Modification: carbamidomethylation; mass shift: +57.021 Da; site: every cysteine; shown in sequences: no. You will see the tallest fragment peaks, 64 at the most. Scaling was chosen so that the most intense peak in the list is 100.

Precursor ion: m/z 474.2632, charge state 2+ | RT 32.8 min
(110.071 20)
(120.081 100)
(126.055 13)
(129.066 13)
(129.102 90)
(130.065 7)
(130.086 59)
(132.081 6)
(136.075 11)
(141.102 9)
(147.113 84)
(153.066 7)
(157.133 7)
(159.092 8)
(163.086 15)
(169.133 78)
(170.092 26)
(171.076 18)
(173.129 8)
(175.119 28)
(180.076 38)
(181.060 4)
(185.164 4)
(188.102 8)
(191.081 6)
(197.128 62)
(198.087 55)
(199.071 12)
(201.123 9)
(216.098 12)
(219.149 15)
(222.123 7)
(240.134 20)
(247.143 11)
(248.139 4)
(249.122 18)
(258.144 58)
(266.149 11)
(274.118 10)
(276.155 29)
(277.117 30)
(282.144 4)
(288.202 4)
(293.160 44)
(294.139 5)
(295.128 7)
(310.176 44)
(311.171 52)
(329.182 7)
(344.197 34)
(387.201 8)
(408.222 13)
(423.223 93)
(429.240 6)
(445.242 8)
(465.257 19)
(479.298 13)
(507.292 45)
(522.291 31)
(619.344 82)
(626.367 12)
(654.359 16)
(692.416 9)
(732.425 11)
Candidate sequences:
#1 QSLPVFEK (almost certain)
PTMs: none
Calculated mass: 946.5124 Da
Matched intensity: 74%
From protein: 3'-5' RNA helicase YTHDC2 (YTHDC2, Q9H6S0)
Protein positions: 191-198
Neutral mass: 946.512 Da
Fragment matches: 147.11 = y1 +K, 276.16 = y2 +E, 423.22 = y3 +F, 522.29 = y4 +V, 619.34 = y5 +P, 310.18 = y5 2+, 732.43 = y6 +L, 216.10 = b2 +QS, 329.18 = b3 +L, 129.10 = y1-H2O, 130.09 = y1-NH3, 258.14 = y2-H2O, 198.09 = b2-H2O, 199.07 = b2-NH3, 311.17 = b3-H2O, 408.22 = b4-H2O, 507.29 = b5-H2O, 654.36 = b6-H2O, 188.10 = a2, 465.26 = precursor-H2O 2+, 169.13 = internal PV-CO, 173.13 = internal SL-CO, 197.13 = internal PV, 201.12 = internal SL, 219.15 = internal VF-CO, 247.14 = internal VF, 249.12 = internal FE-CO, 277.12 = internal FE, 344.20 = internal PVF, 120.08 = Imm-F

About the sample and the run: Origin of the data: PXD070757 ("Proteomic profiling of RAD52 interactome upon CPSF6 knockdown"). Sample species: Homo sapiens. Sample details: strain: HEK293T; material: cells; genotype: control shRNA; treatment: RAD52-FLAG bait; extract: anti-FLAG immunoprecipitation. Digest: trypsin. Fragmentation by HCD; spectra measured on Q Exactive.